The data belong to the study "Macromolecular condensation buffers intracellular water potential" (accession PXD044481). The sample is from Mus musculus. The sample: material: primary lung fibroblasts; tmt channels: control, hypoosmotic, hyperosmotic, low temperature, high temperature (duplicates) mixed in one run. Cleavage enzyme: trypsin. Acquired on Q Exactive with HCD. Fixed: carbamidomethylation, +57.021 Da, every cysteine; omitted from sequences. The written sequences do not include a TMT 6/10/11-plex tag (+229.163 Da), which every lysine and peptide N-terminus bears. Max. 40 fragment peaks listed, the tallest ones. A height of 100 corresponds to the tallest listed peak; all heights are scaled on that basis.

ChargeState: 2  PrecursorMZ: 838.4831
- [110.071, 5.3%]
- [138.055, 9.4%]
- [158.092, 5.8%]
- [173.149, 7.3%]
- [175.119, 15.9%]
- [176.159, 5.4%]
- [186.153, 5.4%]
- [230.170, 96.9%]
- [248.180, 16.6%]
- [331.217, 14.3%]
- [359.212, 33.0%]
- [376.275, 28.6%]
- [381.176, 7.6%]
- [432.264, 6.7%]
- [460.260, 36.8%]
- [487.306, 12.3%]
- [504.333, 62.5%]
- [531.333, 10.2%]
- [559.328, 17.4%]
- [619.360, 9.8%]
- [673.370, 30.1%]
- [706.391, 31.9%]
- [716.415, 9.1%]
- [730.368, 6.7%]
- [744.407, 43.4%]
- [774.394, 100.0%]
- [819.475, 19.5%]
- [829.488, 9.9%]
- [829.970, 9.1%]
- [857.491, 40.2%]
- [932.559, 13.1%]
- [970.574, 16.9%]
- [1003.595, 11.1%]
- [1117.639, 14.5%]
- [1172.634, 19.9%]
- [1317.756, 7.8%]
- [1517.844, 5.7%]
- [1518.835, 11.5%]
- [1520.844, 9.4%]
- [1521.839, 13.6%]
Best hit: ETVNALISDQK
Confidence: 0.99
Modifications: only the fixed ones
Formula: C67[13C]8H128N16[15N]2O24
Monoisotopic mass: 1674.9558 Da
Matched intensity: 72%
Cleavages seen: 10 of 10
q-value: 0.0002
Measured neutral mass: 1674.952 Da
Ions assigned: y1 +K at 376.28 | y2 +Q at 504.33 | y3 +D at 619.36 | y4 +S at 706.39 | y5 +I at 819.48 | y6 +L at 932.56 | y7 +A at 1003.60 | y8 +N at 1117.64 | y10 +TV at 1317.76 | b1 +E at 359.21 | b2 +T at 460.26 | b3 +V at 559.33 | b4 +N at 673.37 | b5 +A at 744.41 | b6 +L at 857.49 | b7 +I at 970.57 | b9 +SD at 1172.63 | y2-NH3 at 487.31 | a1 at 331.22 | a2 at 432.26 | a3 at 531.33 | a5 at 716.42 | prec-NH3++ at 829.97 | cleaved tag at 230.17